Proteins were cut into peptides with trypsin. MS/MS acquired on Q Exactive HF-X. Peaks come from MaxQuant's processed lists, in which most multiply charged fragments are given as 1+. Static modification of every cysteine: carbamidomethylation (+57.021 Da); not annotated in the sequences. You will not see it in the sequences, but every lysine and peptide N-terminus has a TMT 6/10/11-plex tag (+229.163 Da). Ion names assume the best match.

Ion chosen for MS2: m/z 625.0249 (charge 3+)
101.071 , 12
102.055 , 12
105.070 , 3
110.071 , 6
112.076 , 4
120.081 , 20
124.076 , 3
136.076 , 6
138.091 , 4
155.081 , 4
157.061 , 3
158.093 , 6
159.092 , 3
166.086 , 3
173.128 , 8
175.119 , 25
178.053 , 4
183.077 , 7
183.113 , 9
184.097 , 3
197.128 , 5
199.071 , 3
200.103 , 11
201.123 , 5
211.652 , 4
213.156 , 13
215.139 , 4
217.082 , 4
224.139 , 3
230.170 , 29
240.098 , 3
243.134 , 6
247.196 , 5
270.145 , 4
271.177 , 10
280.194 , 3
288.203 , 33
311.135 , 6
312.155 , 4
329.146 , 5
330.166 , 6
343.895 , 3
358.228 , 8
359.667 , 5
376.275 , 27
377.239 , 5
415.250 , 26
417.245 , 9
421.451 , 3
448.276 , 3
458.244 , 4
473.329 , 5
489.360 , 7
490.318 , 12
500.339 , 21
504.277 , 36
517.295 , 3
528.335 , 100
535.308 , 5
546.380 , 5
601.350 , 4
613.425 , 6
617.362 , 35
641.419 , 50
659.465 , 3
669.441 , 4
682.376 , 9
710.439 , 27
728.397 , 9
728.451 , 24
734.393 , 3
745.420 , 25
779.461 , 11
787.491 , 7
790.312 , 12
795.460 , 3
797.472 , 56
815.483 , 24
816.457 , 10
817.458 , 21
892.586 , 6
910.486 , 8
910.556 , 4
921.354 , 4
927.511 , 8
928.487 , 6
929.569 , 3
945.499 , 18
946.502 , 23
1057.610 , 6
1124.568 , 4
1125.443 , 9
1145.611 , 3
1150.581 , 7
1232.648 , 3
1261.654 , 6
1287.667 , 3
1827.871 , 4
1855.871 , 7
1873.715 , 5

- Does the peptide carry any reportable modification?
  Modifications to report: none.

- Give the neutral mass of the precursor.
  1872.053 Da. Working: subtract the proton mass 1.00728 from the m/z, then multiply by 3.

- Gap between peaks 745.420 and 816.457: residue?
  Subtraction gives 71.037, which matches the residue mass of alanine (A) (71.037).

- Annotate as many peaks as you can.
  101.071 imm. Q
102.055 imm. E
158.093 y1-NH3
173.128 IS-CO internal
175.119 y1
183.113 IS-H2O internal
199.071 SE-H2O internal
200.103 AQ internal
201.123 IS internal
215.139 IE-CO internal
217.082 SE internal
230.170 cleaved tag
243.134 IE internal
271.177 y2-NH3
288.203 y2
311.135 EAQ-H2O internal
312.155 SIE-H2O internal
329.146 EAQ internal
330.166 SIE internal
358.228 b1
415.250 b2
417.245 y3
500.339 a3
504.277 y4
528.335 b3
613.425 a4
617.362 y5
641.419 b4
710.439 b5-H2O
728.397 y6-NH3
728.451 b5
745.420 y6
787.491 a6
797.472 b6-H2O
815.483 b6
816.457 y7
910.556 b7-H2O
945.499 y8
1057.610 b8
1145.611 y10
1232.648 y11

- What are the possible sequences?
  QGLISSIEAQLSELR
How sure: secure

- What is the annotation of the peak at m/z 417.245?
  The m/z 417.245 peak is y3, meaning the last 3 residues (ELR), charge 1+.